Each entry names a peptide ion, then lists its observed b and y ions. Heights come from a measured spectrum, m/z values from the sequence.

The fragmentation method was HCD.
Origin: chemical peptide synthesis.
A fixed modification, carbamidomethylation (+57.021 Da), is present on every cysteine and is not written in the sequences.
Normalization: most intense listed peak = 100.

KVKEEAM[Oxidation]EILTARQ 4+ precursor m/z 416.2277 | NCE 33
  147.076 19 [y1]
  228.171 4 [b2]
  238.135 5 [y4++]
  294.677 1 [y5++]
  303.178 7 [y2]
  343.198 6 [b6++]
  356.266 1 [b3]
  374.215 33 [y3]
  416.715 17 [b7++]
  430.232 2 [b11+++]
  475.262 100 [y4]
  481.237 33 [b8++]
  524.776 3 [y9++]
  537.779 4 [b9++]
  588.346 39 [y5]
  614.351 2 [b5]
  685.388 4 [b6]
  832.423 3 [b7]
  961.466 5 [b8]

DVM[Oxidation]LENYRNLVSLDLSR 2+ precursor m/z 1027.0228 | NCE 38
  175.119 53 [y1]
  215.103 27 [b2]
  262.151 12 [y2]
  362.138 15 [b3]
  375.235 100 [y3]
  490.262 10 [y4]
  586.841 4 [y10++]
  603.346 5 [y5]
  668.373 7 [y11++]
  690.378 25 [y6]
  725.394 16 [y12++]
  789.446 15 [y7]
  789.915 4 [y13++]
  846.457 9 [y14++]
  902.531 14 [y8]
  969.509 2 [y16++]
  1016.573 20 [y9]
  1151.515 2 [b9]

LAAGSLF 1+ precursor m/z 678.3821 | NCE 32
  166.086 100 [y1]
  185.128 77 [b2]
  256.166 22 [b3]
  279.170 52 [y2]
  313.187 25 [b4]
  400.219 67 [b5]
  494.261 15 [y5]
  513.303 16 [b6]

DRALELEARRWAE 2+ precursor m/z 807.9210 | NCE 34
  148.060 4 [y1]
  219.098 1 [y2]
  272.135 11 [b2]
  343.172 3 [b3]
  394.712 1 [y6++]
  456.257 2 [b4]
  515.775 4 [y8++]
  561.278 17 [y4]
  585.299 14 [b5]
  605.836 11 [b10++]
  672.357 7 [y11++]
  698.383 4 [b6]
  698.876 3 [b11++]
  717.379 3 [y5]
  734.394 40 [b12++]
  750.408 100 [y12++]
  788.416 13 [y6]
  827.426 15 [b7]
  898.463 3 [b8]
  917.459 2 [y7]
  1030.543 6 [y8]
  1054.564 3 [b9]
  1343.707 3 [y11]

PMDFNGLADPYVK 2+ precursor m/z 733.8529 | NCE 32
  147.113 8 [y1]
  229.101 12 [b2]
  246.181 16 [y2]
  344.127 38 [b3]
  409.245 5 [y3]
  491.196 8 [b4]
  506.297 100 [y4]
  605.239 5 [b5]
  621.324 8 [y5]
  662.260 3 [b6]
  692.361 12 [y6]
  775.344 3 [b7]
  805.445 5 [y7]
  846.381 3 [b8]
  862.467 18 [y8]
  961.408 23 [b9]
  976.510 16 [y9]
  1123.578 9 [y10]
  1238.605 20 [y11]
  1369.646 8 [y12]

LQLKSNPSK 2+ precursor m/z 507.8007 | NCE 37
  147.113 29 [y1]
  234.145 17 [y2]
  242.150 98 [b2]
  330.687 3 [y6++]
  331.198 64 [y3]
  355.234 8 [b3]
  387.229 4 [y7++]
  445.241 17 [y4]
  451.259 6 [y8++]
  483.329 2 [b4]
  532.273 60 [y5]
  570.361 3 [b5]
  660.367 55 [y6]
  684.404 19 [b6]
  773.452 100 [y7]
  868.489 2 [b8]
  901.510 9 [y8]

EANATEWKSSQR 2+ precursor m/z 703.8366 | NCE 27
  315.130 50 [b3]
  386.167 33 [b4]
  390.210 17 [y3]
  477.242 100 [y4]
  511.257 17 [y8++]
  546.775 33 [y9++]
  603.797 100 [y10++]
  605.337 67 [y5]
  639.315 50 [y11++]
  791.416 100 [y6]
  920.458 67 [y7]
  1021.506 83 [y8]
  1092.543 33 [y9]

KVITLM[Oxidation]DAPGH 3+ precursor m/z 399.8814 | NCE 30
  155.579 3 [y3++]
  156.077 81 [y1]
  213.098 18 [y2]
  228.171 4 [b2]
  310.151 100 [y3]
  322.129 10 [y6++]
  341.255 14 [b3]
  351.715 4 [b6++]
  378.671 3 [y7++]
  381.188 18 [y4]
  429.195 2 [y8++]
  442.302 22 [b4]
  496.215 22 [y5]
  555.386 39 [b5]
  643.250 10 [y6]
  702.422 1 [b6]
  817.449 8 [b7]

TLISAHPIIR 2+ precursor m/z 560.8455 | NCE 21
  175.119 6 [y1]
  215.139 50 [b2]
  288.203 2 [y2]
  318.203 3 [y5++]
  328.223 17 [b3]
  353.722 3 [y6++]
  397.238 27 [y7++]
  415.255 6 [b4]
  453.780 100 [y8++]
  486.292 5 [b5]
  498.340 38 [y4]
  510.322 10 [y9++]
  623.351 22 [b6]
  635.399 37 [y5]
  706.436 14 [y6]
  793.468 53 [y7]
  833.488 1 [b8]
  906.552 30 [y8]
  946.572 4 [b9]

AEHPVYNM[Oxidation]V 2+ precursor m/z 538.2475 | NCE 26
  118.086 10 [y1]
  201.087 6 [b2]
  265.122 33 [y2]
  338.146 49 [b3]
  379.165 11 [y3]
  406.190 44 [b7++]
  435.199 4 [b4]
  479.708 97 [b8++]
  534.267 23 [b5]
  542.228 5 [y4]
  697.330 27 [b6]
  738.349 5 [y6]
  811.373 100 [b7]
  958.409 39 [b8]